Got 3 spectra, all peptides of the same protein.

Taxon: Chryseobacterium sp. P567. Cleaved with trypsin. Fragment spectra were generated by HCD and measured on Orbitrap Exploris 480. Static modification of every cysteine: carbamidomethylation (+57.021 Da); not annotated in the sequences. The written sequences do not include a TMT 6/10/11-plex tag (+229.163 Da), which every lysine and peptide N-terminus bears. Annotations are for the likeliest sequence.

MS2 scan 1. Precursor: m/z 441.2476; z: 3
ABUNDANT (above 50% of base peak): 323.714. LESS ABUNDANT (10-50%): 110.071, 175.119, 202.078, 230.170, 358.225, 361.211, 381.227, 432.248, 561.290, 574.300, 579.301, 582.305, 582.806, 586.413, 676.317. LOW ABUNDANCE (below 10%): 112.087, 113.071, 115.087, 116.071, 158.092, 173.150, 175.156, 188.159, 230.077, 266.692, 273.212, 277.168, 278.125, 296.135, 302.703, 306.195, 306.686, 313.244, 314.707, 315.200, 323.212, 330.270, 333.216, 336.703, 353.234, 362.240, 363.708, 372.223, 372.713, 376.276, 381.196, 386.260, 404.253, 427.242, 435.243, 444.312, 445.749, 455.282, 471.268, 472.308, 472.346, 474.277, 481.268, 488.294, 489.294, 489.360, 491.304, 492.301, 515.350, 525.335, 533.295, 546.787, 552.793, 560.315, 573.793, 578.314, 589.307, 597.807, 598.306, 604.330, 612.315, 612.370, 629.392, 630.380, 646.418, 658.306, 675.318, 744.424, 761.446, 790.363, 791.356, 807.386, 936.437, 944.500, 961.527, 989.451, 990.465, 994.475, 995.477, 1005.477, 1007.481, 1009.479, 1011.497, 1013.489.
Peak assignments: 175.119 is y1, 266.692 is y2^2, 646.418 is y3, 323.714 is y3^2, 761.446 is y4, 381.227 is y4^2, 445.749 is y5^2, 961.527 is y6, 481.268 is y6^2, 361.211 is b1, 432.248 is b2, 561.290 is b3, 676.317 is b4, 790.363 is b5, 158.092 is y1-NH3, 515.350 is y2-NH3, 629.392 is y3-NH3, 315.200 is y3-NH3^2, 744.424 is y4-NH3, 372.713 is y4-NH3^2, 944.500 is y6-NH3, 658.306 is b4-H2O, 333.216 is a1, 404.253 is a2, 533.295 is a3, 435.243 is precursor-H2O^3, 230.077 is N[+0.9840]N internal, 444.312 is NK-CO internal, 472.308 is NK internal, 112.087 is Imm-R-NH3, 230.170 is whole tag
Candidate: MAEN[+0.9840]NKR
Estimated probability: 99%

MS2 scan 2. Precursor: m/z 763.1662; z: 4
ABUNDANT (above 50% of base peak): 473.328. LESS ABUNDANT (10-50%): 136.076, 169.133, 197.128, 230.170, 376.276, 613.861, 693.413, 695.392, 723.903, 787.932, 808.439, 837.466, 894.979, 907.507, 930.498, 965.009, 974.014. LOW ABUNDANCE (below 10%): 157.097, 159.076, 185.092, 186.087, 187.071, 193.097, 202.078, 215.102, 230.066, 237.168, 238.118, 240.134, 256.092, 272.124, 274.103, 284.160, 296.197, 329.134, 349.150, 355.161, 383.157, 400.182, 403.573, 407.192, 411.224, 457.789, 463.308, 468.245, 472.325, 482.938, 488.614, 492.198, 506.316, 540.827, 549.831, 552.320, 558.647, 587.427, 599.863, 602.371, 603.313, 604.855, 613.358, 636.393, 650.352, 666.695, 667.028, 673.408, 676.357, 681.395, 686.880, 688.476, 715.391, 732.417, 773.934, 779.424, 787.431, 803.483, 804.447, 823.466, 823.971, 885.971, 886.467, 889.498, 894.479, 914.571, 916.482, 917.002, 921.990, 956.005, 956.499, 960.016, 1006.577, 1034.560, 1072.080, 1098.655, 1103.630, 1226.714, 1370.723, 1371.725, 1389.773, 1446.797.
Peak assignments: 376.276 is y1, 473.328 is y2, 237.168 is y2^2, 636.393 is y3, 693.413 is y4, 808.439 is y5, 907.507 is y6, 1006.577 is y7, 1103.630 is y8, 552.320 is y8^2, 587.427 is b1, 688.476 is b2, 914.571 is b4, 457.789 is b4^2, 506.316 is b5^2, 1098.655 is b6, 549.831 is b6^2, 1226.714 is b7, 613.861 is b7^2, 1389.773 is b8, 695.392 is b8^2, 1446.797 is b9, 723.903 is b9^2, 787.932 is b10^2, 837.466 is b11^2, 894.979 is b12^2, 930.498 is b13^2, 974.014 is b14^2, 1072.080 is b16^2, 540.827 is b6-H2O^2, 604.855 is b7-H2O^2, 686.880 is b8-NH3^2, 715.391 is b9-NH3^2, 779.424 is b10-NH3^2, 885.971 is b12-H2O^2, 886.467 is b12-NH3^2, 921.990 is b13-NH3^2, 965.009 is b14-H2O^2, 157.097 is PS-CO internal, 159.076 is AS internal, 169.133 is PV-CO internal, 185.092 is PS internal, 186.087 is GQ internal, 187.071 is DA internal, 197.128 is PV internal, 215.102 is VD internal, 256.092 is DAS-H2O internal, 272.124 is VN[+0.9840]G internal, 274.103 is DAS internal, 284.160 is SPV internal, 296.197 is PVV internal, 349.150 is QYG internal, 400.182 is GQVD internal, 411.224 is PVVN[+0.9840] internal, 468.245 is PVVN[+0.9840]G internal, 136.076 is Imm-Y, 230.170 is whole tag
Candidate: KTPEPSQYGQVDASPVVN[+0.9840]GYPK
Estimated probability: 99%

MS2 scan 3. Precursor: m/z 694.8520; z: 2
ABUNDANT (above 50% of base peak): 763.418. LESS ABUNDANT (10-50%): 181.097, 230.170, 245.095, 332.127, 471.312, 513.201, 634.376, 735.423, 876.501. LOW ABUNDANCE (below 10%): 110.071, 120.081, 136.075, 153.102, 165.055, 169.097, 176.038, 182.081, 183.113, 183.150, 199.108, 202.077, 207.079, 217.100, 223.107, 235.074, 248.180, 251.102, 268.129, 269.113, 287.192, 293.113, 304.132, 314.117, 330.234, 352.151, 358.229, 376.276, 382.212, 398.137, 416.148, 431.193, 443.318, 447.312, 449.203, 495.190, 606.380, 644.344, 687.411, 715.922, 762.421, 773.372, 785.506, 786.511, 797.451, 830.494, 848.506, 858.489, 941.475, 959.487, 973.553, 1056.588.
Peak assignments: 182.081 is y1, 269.113 is y2, 416.148 is y3, 513.201 is y4, 287.192 is b1, 358.229 is b2, 471.312 is b3, 634.376 is b4, 763.418 is b5, 876.501 is b6, 973.553 is b7, 251.102 is y2-H2O, 352.151 is y3-CH4SO, 398.137 is y3-H2O, 449.203 is y4-CH4SO, 495.190 is y4-H2O, 858.489 is b6-H2O, 1056.588 is b8-CH4SO, 330.234 is a2, 443.318 is a3, 606.380 is a4, 735.423 is a5, 848.506 is a6, 207.079 is M[+15.9949]S-CO internal, 217.100 is PM[+15.9949]-CO internal, 235.074 is M[+15.9949]S internal, 245.095 is PM[+15.9949] internal, 293.113 is YE internal, 314.117 is PM[+15.9949]S-H2O internal, 332.127 is PM[+15.9949]S internal, 136.075 is Imm-Y, 230.170 is whole tag
Candidate: GALYELPM[+15.9949]SY
Estimated probability: 99%

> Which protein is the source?
VWA domain-containing protein (EU348_11680, A0A411DND8, Chryseobacterium indologenes).

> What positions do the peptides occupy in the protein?
KTPEPSQYGQVDASPVVNGYPK (29-50), MAENNKR (192-198), GALYELPMSY (703-712).

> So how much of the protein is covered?
Coverage: 39 of 801 residues, 5%.